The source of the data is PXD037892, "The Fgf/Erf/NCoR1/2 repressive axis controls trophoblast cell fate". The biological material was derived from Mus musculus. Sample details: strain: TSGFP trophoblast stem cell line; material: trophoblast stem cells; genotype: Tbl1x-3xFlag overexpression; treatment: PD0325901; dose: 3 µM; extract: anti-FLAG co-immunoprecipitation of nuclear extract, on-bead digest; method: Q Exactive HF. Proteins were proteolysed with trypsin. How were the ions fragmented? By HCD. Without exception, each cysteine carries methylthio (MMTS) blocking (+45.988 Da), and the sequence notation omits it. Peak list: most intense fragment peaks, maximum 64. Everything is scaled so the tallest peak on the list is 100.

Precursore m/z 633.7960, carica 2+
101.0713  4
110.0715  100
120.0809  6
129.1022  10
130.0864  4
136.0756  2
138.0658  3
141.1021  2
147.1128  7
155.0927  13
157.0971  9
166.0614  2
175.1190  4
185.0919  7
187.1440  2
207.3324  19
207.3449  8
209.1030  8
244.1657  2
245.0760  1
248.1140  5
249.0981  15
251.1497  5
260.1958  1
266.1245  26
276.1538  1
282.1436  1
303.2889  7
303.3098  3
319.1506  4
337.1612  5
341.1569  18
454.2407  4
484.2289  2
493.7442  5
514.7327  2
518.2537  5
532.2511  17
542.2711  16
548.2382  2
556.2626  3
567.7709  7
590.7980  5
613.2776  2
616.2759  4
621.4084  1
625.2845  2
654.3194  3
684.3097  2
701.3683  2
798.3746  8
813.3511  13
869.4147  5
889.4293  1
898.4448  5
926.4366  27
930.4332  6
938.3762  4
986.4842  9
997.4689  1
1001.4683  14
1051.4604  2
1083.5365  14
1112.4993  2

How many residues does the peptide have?
Its length is 11 residues.

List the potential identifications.
HQAFEAELHAN
Match probability: 0.99

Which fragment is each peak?
- 101.0713: Q immonium
- 110.0715: H immonium
- 120.0809: F immonium
- 209.1030: internal HA
- 248.1140: b2-H2O
- 249.0981: b2-NH3
- 251.1497: internal LH
- 266.1245: b2
- 319.1506: b3-H2O
- 337.1612: b3
- 341.1569: y3
- 454.2407: y4
- 484.2289: b4
- 532.2511: b9++
- 556.2626: y10-H2O++
- 567.7709: b10++
- 613.2776: b5
- 625.2845: parent-NH3++
- 654.3194: y6
- 684.3097: b6
- 813.3511: b7
- 898.4448: a8
- 926.4366: b8
- 930.4332: y8
- 1001.4683: y9
- 1112.4993: y10-NH3